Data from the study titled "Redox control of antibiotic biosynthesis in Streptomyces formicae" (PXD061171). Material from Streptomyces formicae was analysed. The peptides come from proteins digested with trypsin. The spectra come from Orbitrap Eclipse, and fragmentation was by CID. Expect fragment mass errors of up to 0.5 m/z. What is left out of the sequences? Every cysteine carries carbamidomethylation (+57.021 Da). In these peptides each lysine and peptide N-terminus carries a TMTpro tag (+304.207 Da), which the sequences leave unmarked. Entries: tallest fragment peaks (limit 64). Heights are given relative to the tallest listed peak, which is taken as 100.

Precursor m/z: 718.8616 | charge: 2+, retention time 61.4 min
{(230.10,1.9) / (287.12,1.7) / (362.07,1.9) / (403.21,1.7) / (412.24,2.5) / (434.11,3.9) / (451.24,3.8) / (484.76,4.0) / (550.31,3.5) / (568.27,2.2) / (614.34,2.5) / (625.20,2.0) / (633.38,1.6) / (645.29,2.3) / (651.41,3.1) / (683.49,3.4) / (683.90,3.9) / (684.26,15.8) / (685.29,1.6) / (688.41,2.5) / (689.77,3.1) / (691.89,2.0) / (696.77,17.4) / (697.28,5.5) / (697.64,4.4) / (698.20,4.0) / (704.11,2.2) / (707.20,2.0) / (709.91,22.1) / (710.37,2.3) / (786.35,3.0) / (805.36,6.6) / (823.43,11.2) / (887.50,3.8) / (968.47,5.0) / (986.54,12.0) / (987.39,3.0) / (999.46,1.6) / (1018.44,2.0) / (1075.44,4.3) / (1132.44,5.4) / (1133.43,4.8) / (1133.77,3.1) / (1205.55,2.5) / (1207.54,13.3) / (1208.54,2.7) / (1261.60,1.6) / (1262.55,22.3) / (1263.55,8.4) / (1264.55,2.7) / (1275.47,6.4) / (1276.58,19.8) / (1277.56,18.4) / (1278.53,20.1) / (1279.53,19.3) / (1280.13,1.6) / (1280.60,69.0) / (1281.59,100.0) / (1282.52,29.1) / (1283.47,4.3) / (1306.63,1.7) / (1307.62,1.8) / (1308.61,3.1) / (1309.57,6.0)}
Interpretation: GGMTATYFER (confidence 0.99)
Calculated monoisotopic mass: 1435.7090 Da; Matched intensity: 23%; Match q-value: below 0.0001
What each peak is:
{(230.10,1.9) <?> / (287.12,1.7) <y2-NH3> / (362.07,1.9) <?> / (403.21,1.7) <?> / (412.24,2.5) <?> / (434.11,3.9) <y3-NH3> / (451.24,3.8) <y3> / (484.76,4.0) <?> / (550.31,3.5) <b3> / (568.27,2.2) <?> / (614.34,2.5) <y4> / (625.20,2.0) <?> / (633.38,1.6) <b4-H2O> / (645.29,2.3) <?> / (651.41,3.1) <b4> / (683.49,3.4) <?> / (683.90,3.9) <?> / (684.26,15.8) <?> / (685.29,1.6) <?> / (688.41,2.5) <?> / (689.77,3.1) <?> / (691.89,2.0) <?> / (696.77,17.4) <?> / (697.28,5.5) <y5-H2O> / (697.64,4.4) <?> / (698.20,4.0) <?> / (704.11,2.2) <?> / (707.20,2.0) <?> / (709.91,22.1) <prec-H2O(2+)> / (710.37,2.3) <?> / (786.35,3.0) <y6> / (805.36,6.6) <b6-H2O> / (823.43,11.2) <b6> / (887.50,3.8) <y7> / (968.47,5.0) <b7-H2O> / (986.54,12.0) <b7> / (987.39,3.0) <b7 M+1> / (999.46,1.6) <?> / (1018.44,2.0) <y8> / (1075.44,4.3) <y9> / (1132.44,5.4) <?> / (1133.43,4.8) <?> / (1133.77,3.1) <?> / (1205.55,2.5) <?> / (1207.54,13.3) <?> / (1208.54,2.7) <?> / (1261.60,1.6) <?> / (1262.55,22.3) <b9> / (1263.55,8.4) <b9 M+1> / (1264.55,2.7) <?> / (1275.47,6.4) <?> / (1276.58,19.8) <?> / (1277.56,18.4) <?> / (1278.53,20.1) <?> / (1279.53,19.3) <?> / (1280.13,1.6) <?> / (1280.60,69.0) <?> / (1281.59,100.0) <?> / (1282.52,29.1) <?> / (1283.47,4.3) <?> / (1306.63,1.7) <?> / (1307.62,1.8) <?> / (1308.61,3.1) <?> / (1309.57,6.0) <?>}